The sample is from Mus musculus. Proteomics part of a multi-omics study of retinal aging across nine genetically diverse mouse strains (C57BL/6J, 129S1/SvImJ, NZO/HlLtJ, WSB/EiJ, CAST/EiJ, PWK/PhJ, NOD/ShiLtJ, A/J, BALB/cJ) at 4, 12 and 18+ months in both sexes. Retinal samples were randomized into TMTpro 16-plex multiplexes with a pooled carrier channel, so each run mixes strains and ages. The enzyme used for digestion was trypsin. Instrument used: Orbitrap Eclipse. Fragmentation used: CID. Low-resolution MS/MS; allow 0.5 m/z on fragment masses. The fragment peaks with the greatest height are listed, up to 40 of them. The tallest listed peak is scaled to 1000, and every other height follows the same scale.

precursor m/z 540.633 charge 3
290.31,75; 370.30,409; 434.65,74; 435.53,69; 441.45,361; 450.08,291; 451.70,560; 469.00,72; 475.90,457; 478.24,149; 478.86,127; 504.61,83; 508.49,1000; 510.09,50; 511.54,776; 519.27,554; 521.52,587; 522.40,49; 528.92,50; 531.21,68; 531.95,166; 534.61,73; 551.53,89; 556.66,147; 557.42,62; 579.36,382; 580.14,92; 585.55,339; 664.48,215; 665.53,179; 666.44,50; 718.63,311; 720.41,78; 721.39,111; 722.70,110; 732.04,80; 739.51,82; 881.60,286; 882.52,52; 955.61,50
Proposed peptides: {"[+304.2071]-GWGLYC[+57.0215]AGK[+304.2071]": "99%"}
Mods: a TMTpro tag on the N-terminus, carbamidomethylation on C6 and a TMTpro tag on K9
Formula: C62[13C]14H116N14[15N]4O18S
Calculated mass: 1618.8787 Da
Matched intensity: 52%
Bonds covered: 5 of 8
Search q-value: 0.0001
Organism: Mus musculus
Observed mass: 1618.877 Da
Stretches of unproven order: G1-L4
Ion assignments: 508.49 [y2]; 579.36 [y3]; 290.31 [y3²⁺]; 739.51 [y4]; 370.30 [y4²⁺]; 718.63 [b4]; 881.60 [b5]; 441.45 [b5²⁺]; 521.52 [b6²⁺]; 556.66 [b7²⁺]; 585.55 [b8²⁺]; 451.70 [y5²⁺ or y1]; 882.52 [b5 M+1]